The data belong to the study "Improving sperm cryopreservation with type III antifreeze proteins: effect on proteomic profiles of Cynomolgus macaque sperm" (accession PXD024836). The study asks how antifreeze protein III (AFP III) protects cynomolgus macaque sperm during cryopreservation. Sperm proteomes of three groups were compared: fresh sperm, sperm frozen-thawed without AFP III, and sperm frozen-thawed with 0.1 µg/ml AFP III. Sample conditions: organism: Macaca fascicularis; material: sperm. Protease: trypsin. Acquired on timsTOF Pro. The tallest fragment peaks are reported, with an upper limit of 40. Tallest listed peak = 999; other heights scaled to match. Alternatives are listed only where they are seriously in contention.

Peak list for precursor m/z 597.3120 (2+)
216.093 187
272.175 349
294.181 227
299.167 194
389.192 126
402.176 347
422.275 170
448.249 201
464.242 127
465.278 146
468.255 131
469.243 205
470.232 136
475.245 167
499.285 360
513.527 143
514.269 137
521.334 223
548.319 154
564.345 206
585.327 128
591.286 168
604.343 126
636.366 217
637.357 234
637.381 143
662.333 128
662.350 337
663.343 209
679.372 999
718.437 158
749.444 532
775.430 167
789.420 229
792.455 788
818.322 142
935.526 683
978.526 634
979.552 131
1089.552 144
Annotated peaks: y2 +FK 294.18, y3 +K(+43.01) 465.28, y4 +V 564.35, y5 +D 679.37, y6 +L 792.46, y7 +W 978.53, b2 +SQ 216.09, b3 +W 402.18, y3-NH3 448.25, y5-NH3 662.35, y6-NH3 775.43, internal LDVK(+43.01) 499.29
Call: SQWLDVK(+43.01)FK (90%)
Backbone bonds with an ion: 6 of 8
Observed mass: 1192.609 Da